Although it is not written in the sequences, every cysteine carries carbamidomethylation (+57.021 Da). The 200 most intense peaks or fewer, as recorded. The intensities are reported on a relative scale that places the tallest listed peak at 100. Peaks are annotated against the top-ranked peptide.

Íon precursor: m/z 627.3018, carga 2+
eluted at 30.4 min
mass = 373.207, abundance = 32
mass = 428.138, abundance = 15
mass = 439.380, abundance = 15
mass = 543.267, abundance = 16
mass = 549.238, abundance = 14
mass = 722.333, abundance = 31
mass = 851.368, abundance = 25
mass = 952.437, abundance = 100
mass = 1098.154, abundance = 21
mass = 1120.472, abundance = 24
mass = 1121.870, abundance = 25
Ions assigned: 373.207 y3, 722.333 y6, 851.368 y7, 952.437 y8
Peptide: TSLTEDFSPEK
Confidence in the match: 90%
Modifications: none
Mass error: +5.4 ppm
Matched intensity: 59%
Bonds covered: 4 of 10
Measured neutral mass: 1252.589 Da
Residues the ladder does not order: T1-L3, D6-S8, P9-K11

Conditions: The sample comes from Arabidopsis thaliana. The sample: strain: Col-0; time: 2.5 weeks growth; medium: soil, 16 hour photoperiod. The enzyme used for digestion was trypsin. The instrument used was Q Exactive.